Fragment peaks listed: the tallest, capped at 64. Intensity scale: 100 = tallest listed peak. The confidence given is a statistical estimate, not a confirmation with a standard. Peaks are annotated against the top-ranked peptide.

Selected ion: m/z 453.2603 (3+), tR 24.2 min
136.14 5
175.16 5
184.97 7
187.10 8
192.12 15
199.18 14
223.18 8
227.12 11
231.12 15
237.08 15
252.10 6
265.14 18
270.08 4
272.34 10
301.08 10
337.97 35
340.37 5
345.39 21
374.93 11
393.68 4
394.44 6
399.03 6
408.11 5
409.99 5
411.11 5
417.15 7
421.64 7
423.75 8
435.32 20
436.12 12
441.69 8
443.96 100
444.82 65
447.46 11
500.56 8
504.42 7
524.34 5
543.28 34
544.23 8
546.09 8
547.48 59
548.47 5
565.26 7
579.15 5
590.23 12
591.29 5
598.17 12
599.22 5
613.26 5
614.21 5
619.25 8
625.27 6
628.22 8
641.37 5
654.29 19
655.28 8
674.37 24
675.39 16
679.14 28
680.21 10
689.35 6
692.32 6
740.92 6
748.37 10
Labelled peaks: 237.08: a2, 252.10: y2, 265.14: b2, 272.34: y5²⁺, 447.46: prec-H2O³⁺, 543.28: y5, 544.23: y5 M+1, 547.48: y10²⁺, 598.17: y11²⁺, 619.25: b5
Hits:
  YTYGK(+6.02)PVPGHVK(+6.02) [fairly high]
Modified residues: a heavy SILAC label on K5 and a heavy SILAC label on K12 | Theoretical neutral mass: 1356.7593 Da | Precursor error: -0.2 ppm | Bond coverage: 5 of 11 | Protein: Murinoglobulin-1 (Mug1, P28665) | Position in protein: 254-265 | Protein's organism: Mus musculus | Precursor neutral mass: 1356.759 Da | Stretches of unproven order: Y3-K5, P6-V7, P8-H10, V11-K12

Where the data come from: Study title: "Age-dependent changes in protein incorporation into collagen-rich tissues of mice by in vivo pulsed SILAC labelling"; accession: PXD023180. Material from Mus musculus was analysed. Sample conditions: treatment: pulsed SILAC heavy lysine diet. Enzymatic digestion was performed using trypsin. Note that fragmentation was by CID. Fragment m/z values are accurate only to about 0.5.